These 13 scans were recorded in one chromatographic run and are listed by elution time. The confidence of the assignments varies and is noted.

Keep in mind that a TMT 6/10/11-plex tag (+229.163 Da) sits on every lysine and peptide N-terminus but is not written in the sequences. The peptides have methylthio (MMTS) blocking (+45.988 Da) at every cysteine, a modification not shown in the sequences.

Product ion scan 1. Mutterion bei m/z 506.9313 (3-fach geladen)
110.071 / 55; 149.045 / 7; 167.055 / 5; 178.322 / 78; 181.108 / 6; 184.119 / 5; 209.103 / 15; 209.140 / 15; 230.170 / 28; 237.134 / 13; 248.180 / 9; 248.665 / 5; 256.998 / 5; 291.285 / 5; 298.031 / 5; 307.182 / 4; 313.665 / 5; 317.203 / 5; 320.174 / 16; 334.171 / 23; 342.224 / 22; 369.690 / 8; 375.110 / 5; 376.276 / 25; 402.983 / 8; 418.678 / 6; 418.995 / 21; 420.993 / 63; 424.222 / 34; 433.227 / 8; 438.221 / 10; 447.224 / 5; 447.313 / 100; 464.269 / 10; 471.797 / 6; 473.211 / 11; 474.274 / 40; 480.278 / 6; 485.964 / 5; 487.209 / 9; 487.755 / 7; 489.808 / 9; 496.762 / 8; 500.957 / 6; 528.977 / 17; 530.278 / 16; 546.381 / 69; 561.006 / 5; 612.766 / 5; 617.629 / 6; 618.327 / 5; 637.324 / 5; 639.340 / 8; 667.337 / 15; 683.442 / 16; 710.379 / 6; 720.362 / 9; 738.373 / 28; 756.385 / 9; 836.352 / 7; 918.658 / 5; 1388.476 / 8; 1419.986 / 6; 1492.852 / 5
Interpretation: SSS(ph)GHAHVAK
Reliability: tentative
Other candidates: SS(ph)SGHAHVAK (tentative)
The doubt is over which residue is modified.
From protein: Aspartate-beta-hydroxylase (Asph, A2AL78)
Residues: 228-237
Organism: Mus musculus
Peaks accounted for for the leading candidate:
376.276  y_1
447.313  y_2
546.381  y_3
683.442  y_4
342.224  y_4++
317.203  b_1
836.352  b_6
418.678  b_6++
487.209  b_7++
530.278  b_4-H3PO4
667.337  b_5-H3PO4
334.171  b_5-H3PO4++
738.373  b_6-H3PO4
369.690  b_6-H3PO4++
438.221  b_7-H3PO4++
487.755  b_8-H3PO4++
474.274  p-H3PO4+++
181.108  int(HA-CO)
209.103  int(HA)
209.140  int(HV-CO)
237.134  int(HV)
110.071  immonium H
230.170  whole tag

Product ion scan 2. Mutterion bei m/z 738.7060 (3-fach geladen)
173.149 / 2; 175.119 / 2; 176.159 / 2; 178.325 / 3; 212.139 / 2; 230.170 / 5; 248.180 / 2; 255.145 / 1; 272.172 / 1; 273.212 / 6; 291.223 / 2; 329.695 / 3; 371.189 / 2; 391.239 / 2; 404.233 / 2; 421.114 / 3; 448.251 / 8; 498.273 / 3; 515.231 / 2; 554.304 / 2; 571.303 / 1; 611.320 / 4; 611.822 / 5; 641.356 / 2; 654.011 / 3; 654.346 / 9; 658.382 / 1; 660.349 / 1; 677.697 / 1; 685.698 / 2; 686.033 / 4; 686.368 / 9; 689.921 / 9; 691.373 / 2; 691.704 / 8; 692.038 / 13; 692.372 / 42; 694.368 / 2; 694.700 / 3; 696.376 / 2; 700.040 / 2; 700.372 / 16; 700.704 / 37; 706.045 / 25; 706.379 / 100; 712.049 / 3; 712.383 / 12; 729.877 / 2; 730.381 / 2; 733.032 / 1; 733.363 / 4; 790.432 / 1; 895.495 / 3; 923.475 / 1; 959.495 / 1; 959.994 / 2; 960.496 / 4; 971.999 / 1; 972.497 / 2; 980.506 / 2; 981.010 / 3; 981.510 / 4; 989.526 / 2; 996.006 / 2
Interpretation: GSGARPAS(ph)PESTPRPGQPR
Reliability: good
Other candidates: none
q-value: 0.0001
From protein: Perilipin-1 (Plin1, Q8CGN5)
Residues: 432-450
Organism: Mus musculus
Peaks accounted for:
175.119  y_1
272.172  y_2
554.304  y_5
404.233  y_7++
498.273  y_9++
611.320  y_11++
658.382  b_5
329.695  b_5++
255.145  y_2-NH3
790.432  y_7-NH3
729.877  y_14-H3PO4++
641.356  b_5-NH3
895.495  b_8-H3PO4
448.251  b_8-H3PO4++
706.045  p-H3PO4+++
733.032  p-NH3+++
230.170  whole tag
611.822  y_11++ M+1
730.381  y_14-H3PO4++ M+1

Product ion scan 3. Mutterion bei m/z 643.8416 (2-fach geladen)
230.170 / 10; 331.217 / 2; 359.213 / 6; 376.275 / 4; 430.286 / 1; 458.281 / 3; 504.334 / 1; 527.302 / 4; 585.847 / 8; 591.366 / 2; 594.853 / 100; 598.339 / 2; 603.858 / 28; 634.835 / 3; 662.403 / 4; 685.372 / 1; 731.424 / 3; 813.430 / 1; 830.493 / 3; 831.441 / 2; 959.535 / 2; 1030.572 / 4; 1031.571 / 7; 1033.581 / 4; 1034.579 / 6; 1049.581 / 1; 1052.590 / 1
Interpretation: EVS(ph)ASQK
Reliability: firm
Other candidates: none
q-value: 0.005
From protein: A-kinase anchor protein 12 (Akap12, Q9WTQ5)
Residues: 1460-1466
Organism: Mus musculus
Peaks accounted for:
376.275  y_1
504.334  y_2
591.366  y_3
662.403  y_4
359.213  b_1
458.281  b_2
731.424  y_5-H3PO4
830.493  y_6-H3PO4
527.302  b_3-H3PO4
598.339  b_4-H3PO4
685.372  b_5-H3PO4
813.430  b_6-H3PO4
331.217  a_1
430.286  a_2
594.853  p-H3PO4++
634.835  p-H2O++
230.170  whole tag

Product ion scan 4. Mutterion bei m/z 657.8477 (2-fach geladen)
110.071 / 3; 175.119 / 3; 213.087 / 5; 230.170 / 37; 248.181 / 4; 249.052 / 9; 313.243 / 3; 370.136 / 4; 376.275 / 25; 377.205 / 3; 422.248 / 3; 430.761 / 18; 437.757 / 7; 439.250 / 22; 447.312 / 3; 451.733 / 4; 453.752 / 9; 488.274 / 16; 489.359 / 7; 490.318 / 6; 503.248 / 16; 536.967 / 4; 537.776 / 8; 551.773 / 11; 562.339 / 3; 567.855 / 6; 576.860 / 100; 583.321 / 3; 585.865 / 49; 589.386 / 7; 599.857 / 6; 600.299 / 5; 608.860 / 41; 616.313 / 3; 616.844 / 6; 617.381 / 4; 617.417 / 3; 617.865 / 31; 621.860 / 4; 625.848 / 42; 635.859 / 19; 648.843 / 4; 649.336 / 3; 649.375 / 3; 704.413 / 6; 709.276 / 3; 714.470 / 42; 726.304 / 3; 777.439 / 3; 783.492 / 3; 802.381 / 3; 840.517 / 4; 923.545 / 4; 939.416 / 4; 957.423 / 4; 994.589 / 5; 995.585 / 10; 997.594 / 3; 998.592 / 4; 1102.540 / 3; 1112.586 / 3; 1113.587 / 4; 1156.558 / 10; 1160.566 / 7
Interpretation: M(ox)GS(ph)PQLK
Reliability: firm
Other candidates: none
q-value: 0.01
From protein: Centrosomal protein of 68 kDa (Cep68, Q8C0D9)
Residues: 417-423
Organism: Mus musculus
Peaks accounted for:
376.275  y_1
489.359  y_2
617.417  y_3
714.470  y_4
377.205  b_1
939.416  b_6
783.492  y_5-H3PO4
840.517  y_6-H3PO4
503.248  b_3-H3PO4
600.299  b_4-H3PO4
608.860  p-H3PO4++
625.848  p-CH4SO++
648.843  p-H2O++
649.336  p-NH3++
230.170  whole tag

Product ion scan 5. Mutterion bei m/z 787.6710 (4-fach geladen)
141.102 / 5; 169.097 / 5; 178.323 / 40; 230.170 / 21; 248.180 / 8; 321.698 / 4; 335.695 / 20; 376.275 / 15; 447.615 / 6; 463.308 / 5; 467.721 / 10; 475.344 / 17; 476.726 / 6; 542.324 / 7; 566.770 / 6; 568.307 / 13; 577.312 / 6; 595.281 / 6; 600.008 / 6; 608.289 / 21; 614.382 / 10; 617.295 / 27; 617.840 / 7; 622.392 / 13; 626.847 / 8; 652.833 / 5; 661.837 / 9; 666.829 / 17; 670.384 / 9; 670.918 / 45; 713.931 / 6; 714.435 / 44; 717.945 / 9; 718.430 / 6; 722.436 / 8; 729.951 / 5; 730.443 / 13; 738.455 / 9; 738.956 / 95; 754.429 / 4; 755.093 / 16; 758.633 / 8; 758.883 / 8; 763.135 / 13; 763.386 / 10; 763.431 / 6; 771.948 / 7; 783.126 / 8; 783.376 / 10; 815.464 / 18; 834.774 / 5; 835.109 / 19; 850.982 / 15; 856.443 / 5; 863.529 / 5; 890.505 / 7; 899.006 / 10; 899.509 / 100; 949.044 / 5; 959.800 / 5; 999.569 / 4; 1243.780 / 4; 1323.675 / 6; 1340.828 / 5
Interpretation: RSS(ph)QPSPTTVPASDSPPAKQDVK
Reliability: tentative
Other candidates: RS(ph)SQPSPTTVPASDSPPAKQDVK (speculative); RSSQPS(ph)PTTVPASDSPPAKQDVK (speculative)
The doubt is over which residue is modified.
From protein: MAP7 domain-containing protein 1 (Map7d1, A2AJI0)
Residues: 113-135
Organism: Mus musculus
Peaks accounted for for the leading candidate:
376.275  y_1
475.344  y_2
718.430  y_4
1243.780  y_7
622.392  y_7++
1340.828  y_8
670.918  y_8++
447.615  y_8+++
714.435  y_9++
771.948  y_10++
815.464  y_11++
850.982  y_12++
899.509  y_13++
600.008  y_13+++
949.044  y_14++
999.569  y_15++
476.726  b_6++
763.431  y_10-NH3++
890.505  y_13-H2O++
542.324  b_3-H3PO4
670.384  b_4-H3PO4
335.695  b_4-H3PO4++
467.721  b_6-H2O++
566.770  b_8-H2O++
577.312  b_9-H3PO4++
617.295  b_9-H2O++
626.847  b_10-H3PO4++
666.829  b_10-H2O++
141.102  int(PA-CO)
169.097  int(PA)
230.170  whole tag

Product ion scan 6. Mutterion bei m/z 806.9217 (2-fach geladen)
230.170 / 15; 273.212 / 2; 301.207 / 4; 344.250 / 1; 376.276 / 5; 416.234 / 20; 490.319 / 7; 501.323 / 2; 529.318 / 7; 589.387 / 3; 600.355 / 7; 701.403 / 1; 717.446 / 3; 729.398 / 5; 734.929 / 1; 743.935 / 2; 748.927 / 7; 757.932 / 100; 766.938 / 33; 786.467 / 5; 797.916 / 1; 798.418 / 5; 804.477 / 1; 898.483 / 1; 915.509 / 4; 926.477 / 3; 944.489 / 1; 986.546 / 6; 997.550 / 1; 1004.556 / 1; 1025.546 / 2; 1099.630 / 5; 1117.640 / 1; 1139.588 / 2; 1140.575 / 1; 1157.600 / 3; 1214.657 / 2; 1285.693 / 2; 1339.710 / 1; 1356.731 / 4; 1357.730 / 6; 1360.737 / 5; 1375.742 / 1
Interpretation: ADIAES(ph)QVNK
Reliability: firm
Other candidates: none
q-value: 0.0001
Peaks accounted for:
376.276  y_1
490.319  y_2
589.387  y_3
717.446  y_4
301.207  b_1
416.234  b_2
529.318  b_3
600.355  b_4
729.398  b_5
786.467  y_5-H3PO4
915.509  y_6-H3PO4
986.546  y_7-H3PO4
1099.630  y_8-H3PO4
1214.657  y_9-H3PO4
926.477  b_7-H3PO4
1025.546  b_8-H3PO4
1139.588  b_9-H3PO4
273.212  a_1
501.323  a_3
701.403  a_5
757.932  p-H3PO4++
797.916  p-H2O++
230.170  whole tag

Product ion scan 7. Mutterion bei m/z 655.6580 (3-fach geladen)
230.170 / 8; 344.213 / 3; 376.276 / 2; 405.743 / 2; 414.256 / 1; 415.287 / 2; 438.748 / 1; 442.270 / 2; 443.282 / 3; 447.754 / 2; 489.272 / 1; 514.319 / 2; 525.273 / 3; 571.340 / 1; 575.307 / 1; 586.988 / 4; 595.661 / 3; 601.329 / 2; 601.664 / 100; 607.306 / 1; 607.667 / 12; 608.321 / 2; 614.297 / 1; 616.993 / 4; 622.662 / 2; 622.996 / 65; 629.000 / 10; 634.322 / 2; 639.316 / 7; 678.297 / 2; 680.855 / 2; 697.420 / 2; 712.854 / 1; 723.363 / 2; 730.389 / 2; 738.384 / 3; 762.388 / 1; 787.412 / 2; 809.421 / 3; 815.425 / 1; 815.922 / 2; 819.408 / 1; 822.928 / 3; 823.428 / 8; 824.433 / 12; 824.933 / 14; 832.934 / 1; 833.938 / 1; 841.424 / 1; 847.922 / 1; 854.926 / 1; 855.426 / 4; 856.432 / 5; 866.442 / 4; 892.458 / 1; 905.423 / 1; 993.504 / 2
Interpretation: NVAGT(ph)RTM(ox)AVNCK
Reliability: good
Other candidates: none
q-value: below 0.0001
From protein: Titin (Ttn, A2ASS6)
Residues: 27655-27667
Organism: Mus musculus
Peaks accounted for:
376.276  y_1
525.273  y_2
639.316  y_3
738.384  y_4
809.421  y_5
607.306  y_8++
344.213  b_1
443.282  b_2
514.319  b_3
571.340  b_4
614.297  b_9++
892.458  y_6-CH4SO
993.504  y_7-CH4SO
575.307  y_8-CH4SO++
712.854  y_11-H3PO4++
762.388  y_12-H3PO4++
405.743  b_6-H3PO4++
415.287  a_2
622.996  p-H3PO4+++
634.322  p-CH4SO+++
230.170  whole tag

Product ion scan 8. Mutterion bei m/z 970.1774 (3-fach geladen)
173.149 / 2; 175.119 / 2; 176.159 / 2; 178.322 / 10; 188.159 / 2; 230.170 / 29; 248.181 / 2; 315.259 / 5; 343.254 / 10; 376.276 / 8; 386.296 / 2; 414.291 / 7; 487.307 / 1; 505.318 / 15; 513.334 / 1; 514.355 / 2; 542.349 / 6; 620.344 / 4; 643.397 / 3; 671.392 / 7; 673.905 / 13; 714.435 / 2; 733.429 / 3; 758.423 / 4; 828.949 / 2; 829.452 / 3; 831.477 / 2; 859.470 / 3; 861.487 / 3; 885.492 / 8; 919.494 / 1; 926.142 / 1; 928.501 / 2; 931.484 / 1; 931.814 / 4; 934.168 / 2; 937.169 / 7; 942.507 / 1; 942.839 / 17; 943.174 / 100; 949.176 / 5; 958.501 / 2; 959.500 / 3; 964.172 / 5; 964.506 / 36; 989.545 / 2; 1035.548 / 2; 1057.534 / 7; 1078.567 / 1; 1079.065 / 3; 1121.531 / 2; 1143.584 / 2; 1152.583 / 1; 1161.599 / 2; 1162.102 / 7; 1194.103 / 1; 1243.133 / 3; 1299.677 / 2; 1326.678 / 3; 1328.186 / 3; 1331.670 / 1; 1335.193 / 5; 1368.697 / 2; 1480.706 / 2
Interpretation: LAQESTMDVENDKQQLDEK
Reliability: firm
Other candidates: none
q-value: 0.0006
From protein: Myosin-1 (Myh1, Q5SX40)
Residues: 1068-1086
Organism: Mus musculus
Peaks accounted for:
376.276  y_1
505.318  y_2
620.344  y_3
733.429  y_4
861.487  y_5
989.545  y_6
673.905  y_7++
343.254  b_1
414.291  b_2
542.349  b_3
671.392  b_4
758.423  b_5
859.470  b_6
487.307  y_2-H2O
1194.103  b_17-NH3++
315.259  a_1
386.296  a_2
514.355  a_3
643.397  a_4
831.477  a_6
964.172  p-H2O+++
964.506  p-NH3+++
230.170  whole tag

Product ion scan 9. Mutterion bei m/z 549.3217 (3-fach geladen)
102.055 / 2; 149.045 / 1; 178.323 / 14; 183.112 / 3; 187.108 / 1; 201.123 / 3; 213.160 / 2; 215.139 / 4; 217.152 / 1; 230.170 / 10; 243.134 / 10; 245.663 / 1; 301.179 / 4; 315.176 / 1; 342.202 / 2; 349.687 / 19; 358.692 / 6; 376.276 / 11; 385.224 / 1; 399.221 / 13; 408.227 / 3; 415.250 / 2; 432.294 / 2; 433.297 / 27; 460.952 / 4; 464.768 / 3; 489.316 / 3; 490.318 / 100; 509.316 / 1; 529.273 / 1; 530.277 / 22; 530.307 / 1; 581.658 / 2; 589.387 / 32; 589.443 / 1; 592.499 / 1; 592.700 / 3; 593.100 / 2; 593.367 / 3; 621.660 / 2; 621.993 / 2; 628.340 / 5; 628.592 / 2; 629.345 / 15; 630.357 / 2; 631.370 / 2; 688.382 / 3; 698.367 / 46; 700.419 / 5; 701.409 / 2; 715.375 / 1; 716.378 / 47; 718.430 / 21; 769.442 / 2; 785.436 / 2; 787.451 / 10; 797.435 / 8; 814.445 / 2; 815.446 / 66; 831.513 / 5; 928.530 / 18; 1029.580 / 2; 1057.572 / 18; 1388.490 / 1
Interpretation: GQDVSVLEVGGK
Reliability: firm
Other candidates: none
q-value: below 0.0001
From protein: Myomesin 2 (Myom2, Q14BI5)
Residues: 1207-1218
Organism: Mus musculus
Peaks accounted for:
376.276  y_1
433.297  y_2
217.152  y_2++
490.318  y_3
245.663  y_3++
589.387  y_4
718.430  y_5
831.513  y_6
415.250  b_2
530.277  b_3
629.345  b_4
716.378  b_5
815.446  b_6
928.530  b_7
1057.572  b_8
700.419  y_5-H2O
701.409  y_5-NH3
698.367  b_5-H2O
797.435  b_6-H2O
688.382  a_5
787.451  a_6
1029.580  a_8
187.108  int(VS)
213.160  int(VL)
215.139  int(LE-CO)
243.134  int(LE)
342.202  int(VLE)
399.221  int(LEVG)
102.055  immonium E
230.170  whole tag

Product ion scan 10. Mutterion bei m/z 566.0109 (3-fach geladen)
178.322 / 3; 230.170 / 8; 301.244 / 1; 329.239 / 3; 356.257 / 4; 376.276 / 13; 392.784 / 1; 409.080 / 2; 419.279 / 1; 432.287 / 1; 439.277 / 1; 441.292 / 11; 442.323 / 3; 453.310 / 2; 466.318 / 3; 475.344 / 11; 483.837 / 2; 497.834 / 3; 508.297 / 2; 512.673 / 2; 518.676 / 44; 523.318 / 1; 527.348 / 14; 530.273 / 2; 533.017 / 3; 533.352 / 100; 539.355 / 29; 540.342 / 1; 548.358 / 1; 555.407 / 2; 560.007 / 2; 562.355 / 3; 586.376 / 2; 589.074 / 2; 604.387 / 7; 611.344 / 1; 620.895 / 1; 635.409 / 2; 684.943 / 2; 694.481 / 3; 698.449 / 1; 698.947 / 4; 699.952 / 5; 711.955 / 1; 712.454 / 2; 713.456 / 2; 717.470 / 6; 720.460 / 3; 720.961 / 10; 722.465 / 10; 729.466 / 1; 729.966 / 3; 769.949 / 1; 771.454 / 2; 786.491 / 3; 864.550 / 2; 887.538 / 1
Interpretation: VILRTS(ph)LEVK
Reliability: fair
Other candidates: VILRT(ph)SLEVK (speculative)
The doubt is over which residue is modified.
From protein: Titin (Ttn, A2ASS6)
Residues: 16472-16481
Organism: Mus musculus
Peaks accounted for for the leading candidate:
376.276  y_1
475.344  y_2
604.387  y_3
717.470  y_4
329.239  b_1
442.323  b_2
555.407  b_3
356.257  b_4++
611.344  b_8++
586.376  y_3-H2O
786.491  y_5-H3PO4
887.538  y_6-H3PO4
635.409  y_9-H3PO4++
694.481  b_4-NH3
441.292  b_6-H3PO4++
497.834  b_7-H3PO4++
562.355  b_8-H3PO4++
301.244  a_1
533.352  p-H3PO4+++
560.007  p-H2O+++
230.170  whole tag

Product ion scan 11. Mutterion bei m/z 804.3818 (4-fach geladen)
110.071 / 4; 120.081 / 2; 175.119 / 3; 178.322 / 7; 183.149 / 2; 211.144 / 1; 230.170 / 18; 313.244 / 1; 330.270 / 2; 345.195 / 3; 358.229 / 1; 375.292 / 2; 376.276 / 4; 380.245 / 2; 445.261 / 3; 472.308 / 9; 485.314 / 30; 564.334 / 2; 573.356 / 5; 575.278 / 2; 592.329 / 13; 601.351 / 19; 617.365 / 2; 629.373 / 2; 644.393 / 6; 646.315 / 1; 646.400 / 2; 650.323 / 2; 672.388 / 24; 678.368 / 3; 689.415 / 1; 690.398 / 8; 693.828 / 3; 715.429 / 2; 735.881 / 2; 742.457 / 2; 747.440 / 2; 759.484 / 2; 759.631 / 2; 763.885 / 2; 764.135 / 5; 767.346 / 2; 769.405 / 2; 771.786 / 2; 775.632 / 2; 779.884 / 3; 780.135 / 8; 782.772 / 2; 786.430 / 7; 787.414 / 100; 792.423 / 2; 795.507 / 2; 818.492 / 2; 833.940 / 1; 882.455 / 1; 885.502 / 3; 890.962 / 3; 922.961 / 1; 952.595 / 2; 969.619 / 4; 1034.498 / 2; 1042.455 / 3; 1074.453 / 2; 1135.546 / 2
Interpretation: QSFPPVCTHNM(ox)LDDS(ph)SDPILTTIRR
Reliability: tentative
Other candidates: QSFPPVCTHNM(ox)LDDSS(ph)DPILTTIRR (tentative)
The doubt is over which residue is modified.
From protein: Glycogen [starch] synthase, muscle (Gys1, Q9Z1E4)
Residues: 438-462
Organism: Mus musculus
Peaks accounted for for the leading candidate:
175.119  y_1
646.400  y_5
759.484  y_6
380.245  y_6++
969.619  y_8
485.314  y_8++
358.229  b_1
445.261  b_2
592.329  b_3
786.430  b_5
885.502  b_6
1034.498  b_7
1135.546  b_8
693.828  b_10++
767.346  b_11++
629.373  y_5-NH3
742.457  y_6-NH3
952.595  y_8-NH3
678.368  y_12-H3PO4++
735.881  y_13-H3PO4++
792.423  y_14-H3PO4++
922.961  y_16-H3PO4++
769.405  b_5-NH3
1074.453  b_17-H3PO4++
564.334  a_3
779.884  p-H3PO4++++
110.071  immonium H
120.081  immonium F
230.170  whole tag
780.135  p-H3PO4++++ M+1

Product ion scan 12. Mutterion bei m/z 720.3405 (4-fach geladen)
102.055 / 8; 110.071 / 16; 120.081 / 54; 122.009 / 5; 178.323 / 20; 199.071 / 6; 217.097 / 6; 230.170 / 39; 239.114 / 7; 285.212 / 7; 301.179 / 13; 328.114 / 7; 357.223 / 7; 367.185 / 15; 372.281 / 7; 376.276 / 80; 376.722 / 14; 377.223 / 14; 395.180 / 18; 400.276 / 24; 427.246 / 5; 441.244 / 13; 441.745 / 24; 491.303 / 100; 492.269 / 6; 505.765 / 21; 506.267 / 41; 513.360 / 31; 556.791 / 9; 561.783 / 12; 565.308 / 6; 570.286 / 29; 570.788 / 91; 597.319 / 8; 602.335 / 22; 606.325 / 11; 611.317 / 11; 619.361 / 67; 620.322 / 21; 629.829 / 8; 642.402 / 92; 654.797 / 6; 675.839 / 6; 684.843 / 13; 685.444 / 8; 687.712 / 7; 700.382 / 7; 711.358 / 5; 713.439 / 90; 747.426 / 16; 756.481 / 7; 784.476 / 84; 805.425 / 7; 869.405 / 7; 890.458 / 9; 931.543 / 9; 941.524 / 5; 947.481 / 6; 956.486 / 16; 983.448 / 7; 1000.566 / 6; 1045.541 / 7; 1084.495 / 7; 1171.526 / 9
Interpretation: GILEAAFS(ph)EELTHSTNCTQDK
Reliability: firm
Other candidates: none
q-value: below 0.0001
From protein: C3a anaphylatoxin chemotactic receptor (C3ar1, O09047)
Residues: 445-465
Organism: Mus musculus
Peaks accounted for:
376.276  y_1
491.303  y_2
619.361  y_3
869.405  y_5
983.448  y_6
1084.495  y_7
1171.526  y_8
654.797  y_9++
400.276  b_2
513.360  b_3
642.402  b_4
713.439  b_5
784.476  b_6
931.543  b_7
602.335  y_3-NH3
301.179  y_3-H2O++
1000.566  b_8-H3PO4
805.425  b_13-H3PO4++
956.486  b_16-H3PO4++
372.281  a_2
685.444  a_5
756.481  a_6
239.114  int(TH)
102.055  immonium E
110.071  immonium H
120.081  immonium F
230.170  whole tag

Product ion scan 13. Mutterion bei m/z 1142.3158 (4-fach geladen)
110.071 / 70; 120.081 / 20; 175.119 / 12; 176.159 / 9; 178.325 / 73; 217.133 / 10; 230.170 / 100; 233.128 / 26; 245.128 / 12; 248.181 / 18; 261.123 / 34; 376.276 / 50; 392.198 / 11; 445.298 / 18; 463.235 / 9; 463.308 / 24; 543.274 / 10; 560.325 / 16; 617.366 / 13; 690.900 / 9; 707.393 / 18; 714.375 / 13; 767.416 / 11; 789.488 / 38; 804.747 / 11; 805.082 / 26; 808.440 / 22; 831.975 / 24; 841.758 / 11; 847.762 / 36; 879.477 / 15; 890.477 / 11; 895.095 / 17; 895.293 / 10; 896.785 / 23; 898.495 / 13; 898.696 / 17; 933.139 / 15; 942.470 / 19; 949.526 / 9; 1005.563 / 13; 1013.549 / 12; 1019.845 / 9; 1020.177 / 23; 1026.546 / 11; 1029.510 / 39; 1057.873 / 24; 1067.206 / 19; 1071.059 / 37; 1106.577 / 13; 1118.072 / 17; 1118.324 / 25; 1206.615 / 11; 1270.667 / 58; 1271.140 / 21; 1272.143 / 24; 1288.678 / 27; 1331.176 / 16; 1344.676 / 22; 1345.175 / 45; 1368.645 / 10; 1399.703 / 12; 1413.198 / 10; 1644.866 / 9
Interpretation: SKDSEHYKAYEDAAEEFHPYIPFFATFDS(ph)K
Reliability: firm
Other candidates: none
From protein: Calsequestrin-1 (Casq1, O09165)
Residues: 188-217
Organism: Mus musculus
Peaks accounted for:
376.276  y_1
543.274  y_2
1368.645  y_9
789.488  b_3
1005.563  b_5
831.975  b_8++
1013.549  b_11++
1071.059  b_12++
714.375  b_12+++
1106.577  b_13++
1206.615  b_15++
804.747  b_15+++
1271.140  b_16++
847.762  b_16+++
1344.676  b_17++
896.785  b_17+++
1413.198  b_18++
942.470  b_18+++
445.298  y_2-H3PO4
560.325  y_3-H3PO4
707.393  y_4-H3PO4
808.440  y_5-H3PO4
879.477  y_6-H3PO4
1026.546  y_7-H3PO4
1270.667  y_9-H3PO4
217.133  int(PF-CO)
233.128  int(PY-CO)
245.128  int(PF)
261.123  int(PY)
392.198  int(PFF)
463.235  int(PFFA)
110.071  immonium H
120.081  immonium F
230.170  whole tag
805.082  b_15+++ M+1
1345.175  b_17++ M+1

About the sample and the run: Sample: Mus musculus. Sample details: strain: C57BL/6J; material: quadriceps muscle; extract: TiO2 phosphopeptide enrichment (acetyl-lysine flow-through); sex: male; mixed groups: young, aged, aged + Corylin, pooled reference. The sample was digested using trypsin. Instrument used: Orbitrap Fusion Lumos.